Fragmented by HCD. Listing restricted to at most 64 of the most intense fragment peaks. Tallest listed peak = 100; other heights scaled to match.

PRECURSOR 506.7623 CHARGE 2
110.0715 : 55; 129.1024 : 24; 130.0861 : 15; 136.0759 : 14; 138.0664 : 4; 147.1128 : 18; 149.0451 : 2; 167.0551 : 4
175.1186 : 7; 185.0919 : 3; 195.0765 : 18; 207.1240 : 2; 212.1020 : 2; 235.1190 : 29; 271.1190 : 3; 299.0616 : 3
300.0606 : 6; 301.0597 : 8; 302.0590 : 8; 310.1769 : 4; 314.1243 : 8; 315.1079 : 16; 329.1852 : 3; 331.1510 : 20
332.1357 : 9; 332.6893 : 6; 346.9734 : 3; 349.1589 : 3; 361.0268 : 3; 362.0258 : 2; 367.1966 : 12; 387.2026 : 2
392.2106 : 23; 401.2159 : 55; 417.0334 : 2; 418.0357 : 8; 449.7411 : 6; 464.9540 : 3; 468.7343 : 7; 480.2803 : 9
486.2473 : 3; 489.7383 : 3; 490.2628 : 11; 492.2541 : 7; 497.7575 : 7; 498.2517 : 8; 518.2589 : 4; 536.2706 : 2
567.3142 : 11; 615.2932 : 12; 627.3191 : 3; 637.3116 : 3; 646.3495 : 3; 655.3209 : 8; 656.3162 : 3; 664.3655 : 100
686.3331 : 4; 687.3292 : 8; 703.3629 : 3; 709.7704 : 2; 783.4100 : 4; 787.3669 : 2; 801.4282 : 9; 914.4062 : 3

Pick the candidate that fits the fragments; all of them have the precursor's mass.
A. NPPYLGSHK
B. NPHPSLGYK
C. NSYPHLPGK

B. Matched b and y ions per candidate: 5 for A, 13 for B and 2 for C.

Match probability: 99%
Peak assignments:
m/z 147.1128: y1
m/z 310.1769: y2
m/z 367.1966: y3
m/z 480.2803: y4
m/z 567.3142: y5
m/z 664.3655: y6
m/z 332.6893: y6++
m/z 801.4282: y7
m/z 401.2159: y7++
m/z 449.7411: y8++
m/z 212.1020: b2
m/z 349.1589: b3
m/z 703.3629: b7
m/z 129.1024: y1-H2O
m/z 130.0861: y1-NH3
m/z 646.3495: y6-H2O
m/z 783.4100: y7-H2O
m/z 392.2106: y7-H2O++
m/z 195.0765: b2-NH3
m/z 331.1510: b3-H2O
m/z 332.1357: b3-NH3
m/z 686.3331: b7-NH3
m/z 497.7575: precursor-H2O++
m/z 498.2517: precursor-NH3++
m/z 185.0919: internal PS
m/z 207.1240: internal PH-CO
m/z 235.1190: internal PH
m/z 518.2589: internal PSLGY
m/z 110.0715: imm(H)
m/z 136.0759: imm(Y)